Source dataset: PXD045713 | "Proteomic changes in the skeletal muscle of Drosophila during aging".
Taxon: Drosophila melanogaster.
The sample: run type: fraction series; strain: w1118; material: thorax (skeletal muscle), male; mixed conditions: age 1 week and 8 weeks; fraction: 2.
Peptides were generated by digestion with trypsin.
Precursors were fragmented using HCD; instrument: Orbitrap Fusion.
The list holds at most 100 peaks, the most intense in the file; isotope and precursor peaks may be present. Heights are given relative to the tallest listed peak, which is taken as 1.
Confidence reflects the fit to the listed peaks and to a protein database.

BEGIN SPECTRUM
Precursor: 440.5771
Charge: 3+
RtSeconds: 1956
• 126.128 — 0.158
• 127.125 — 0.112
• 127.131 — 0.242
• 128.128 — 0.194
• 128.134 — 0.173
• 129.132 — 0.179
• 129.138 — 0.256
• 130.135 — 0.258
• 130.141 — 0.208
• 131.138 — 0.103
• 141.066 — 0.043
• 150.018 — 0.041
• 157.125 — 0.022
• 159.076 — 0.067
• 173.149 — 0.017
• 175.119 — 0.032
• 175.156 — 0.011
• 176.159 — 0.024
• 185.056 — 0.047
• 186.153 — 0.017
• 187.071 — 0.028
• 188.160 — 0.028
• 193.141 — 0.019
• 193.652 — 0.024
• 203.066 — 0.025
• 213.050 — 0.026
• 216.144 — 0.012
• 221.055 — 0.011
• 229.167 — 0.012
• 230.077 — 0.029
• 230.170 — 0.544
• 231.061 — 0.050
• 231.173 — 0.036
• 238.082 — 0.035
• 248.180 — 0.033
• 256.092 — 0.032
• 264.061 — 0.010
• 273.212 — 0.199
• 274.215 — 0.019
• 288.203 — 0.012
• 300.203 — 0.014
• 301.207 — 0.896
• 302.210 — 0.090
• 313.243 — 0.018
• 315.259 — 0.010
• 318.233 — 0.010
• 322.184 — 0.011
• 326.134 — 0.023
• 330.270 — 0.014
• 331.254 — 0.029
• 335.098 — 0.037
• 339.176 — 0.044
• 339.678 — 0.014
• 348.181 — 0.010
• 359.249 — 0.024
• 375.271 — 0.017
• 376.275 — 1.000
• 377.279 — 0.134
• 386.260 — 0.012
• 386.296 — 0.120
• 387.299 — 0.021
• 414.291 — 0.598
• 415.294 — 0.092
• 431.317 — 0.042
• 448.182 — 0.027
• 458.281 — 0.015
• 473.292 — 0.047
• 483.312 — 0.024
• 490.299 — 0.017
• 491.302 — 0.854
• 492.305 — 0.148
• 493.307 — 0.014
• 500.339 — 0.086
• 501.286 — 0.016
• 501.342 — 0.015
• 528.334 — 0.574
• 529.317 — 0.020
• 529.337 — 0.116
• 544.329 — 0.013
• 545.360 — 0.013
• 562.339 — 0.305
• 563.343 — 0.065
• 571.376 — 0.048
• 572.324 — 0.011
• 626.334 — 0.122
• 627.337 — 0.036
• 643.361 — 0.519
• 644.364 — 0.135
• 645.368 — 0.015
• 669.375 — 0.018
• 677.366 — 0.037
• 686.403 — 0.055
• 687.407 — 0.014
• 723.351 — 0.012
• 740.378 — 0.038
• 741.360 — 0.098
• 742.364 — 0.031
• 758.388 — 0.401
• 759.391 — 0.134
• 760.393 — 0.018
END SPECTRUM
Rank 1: [TMT6plex]-ALNDDADK[TMT6plex], probability 99%
Mods: a TMT 6/10/11-plex tag on the N-terminus and a TMT 6/10/11-plex tag on K8
Formula: C50[13C]8H96N12[15N]2O20
Calculated mass: 1318.7134 Da
Backbone bonds with an ion: 7 of 7
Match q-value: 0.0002
Stretches of unproven order: none
Fragment ions: y1 376.28, y2 491.30, y3 562.34, y4 677.37, b1 301.21, b2 414.29, b3 528.33, b4 643.36, b5 758.39, y1-NH3 359.25, y2-H2O 473.29, y3-H2O 544.33, b4-NH3 626.33, b5-H2O 740.38, b5-NH3 741.36, a1 273.21, a2 386.30, a3 500.34, int(DA-CO) 159.08, int(DA) 187.07, int(DD-CO) 203.07, int(ND) 230.08, int(DD) 231.06, tag ion 230.17, reporter ion 126.13, reporter ion 127.13, reporter ion 127.13, reporter ion 128.13, reporter ion 128.13, reporter ion 129.13, reporter ion 129.14, reporter ion 130.14, reporter ion 130.14, reporter ion 131.14, tag ion M+1 231.17, a1 M+1 274.22, b1 M+1 302.21, y1 M+1 377.28, a2 M+1 387.30, b2 M+1 415.29, y2 M+1 492.31, y2 M+2 493.31, a3 M+1 501.34, b3 M+1 529.34, y3 M+1 563.34, b4-NH3 M+1 627.34, b4 M+1 644.36, b4 M+2 645.37, b5-NH3 M+1 742.36, b5 M+1 759.39, b5 M+2 760.39